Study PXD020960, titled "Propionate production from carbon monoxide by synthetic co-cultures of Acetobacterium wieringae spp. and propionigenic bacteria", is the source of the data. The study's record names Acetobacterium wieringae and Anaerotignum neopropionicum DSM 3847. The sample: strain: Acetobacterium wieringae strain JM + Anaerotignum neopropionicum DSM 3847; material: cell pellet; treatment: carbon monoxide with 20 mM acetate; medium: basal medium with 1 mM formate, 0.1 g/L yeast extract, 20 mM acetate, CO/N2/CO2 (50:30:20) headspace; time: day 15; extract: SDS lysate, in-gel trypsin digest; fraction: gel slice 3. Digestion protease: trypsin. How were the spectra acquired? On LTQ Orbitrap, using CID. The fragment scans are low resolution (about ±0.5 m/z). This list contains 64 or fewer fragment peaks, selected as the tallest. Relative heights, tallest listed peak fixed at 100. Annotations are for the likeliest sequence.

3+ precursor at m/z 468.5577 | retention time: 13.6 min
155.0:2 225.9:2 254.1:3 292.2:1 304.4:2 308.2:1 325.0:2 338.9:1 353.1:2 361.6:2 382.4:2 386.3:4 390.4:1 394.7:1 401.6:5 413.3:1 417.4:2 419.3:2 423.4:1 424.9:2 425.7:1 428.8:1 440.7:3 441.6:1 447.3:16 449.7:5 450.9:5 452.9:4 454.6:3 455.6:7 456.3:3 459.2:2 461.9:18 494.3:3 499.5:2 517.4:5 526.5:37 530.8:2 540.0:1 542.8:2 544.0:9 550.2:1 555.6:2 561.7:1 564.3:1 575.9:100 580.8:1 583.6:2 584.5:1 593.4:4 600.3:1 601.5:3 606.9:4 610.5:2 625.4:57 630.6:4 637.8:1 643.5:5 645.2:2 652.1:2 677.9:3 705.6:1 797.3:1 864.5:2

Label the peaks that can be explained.
ion	m/z
y3 +M[+15.9949]ER	450.9
y4 +R	606.9
y7^2+ +EAD	461.9
y8^2+ +E	526.5
y9^2+ +V	575.9
y10^2+ +V	625.4
b2 +GP	155.0
b3 +V	254.1
b4 +V	353.1

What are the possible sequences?
GPVVEEADRM[+15.9949]ER (0.99)

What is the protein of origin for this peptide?
alanine transaminase (alaA, A0A1F2PNF0, Acetobacterium wieringae), residues 19 to 30.

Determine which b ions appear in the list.
b2, b3 and b4.

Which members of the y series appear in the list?
y3, y4, y7, y8, y9 and y10.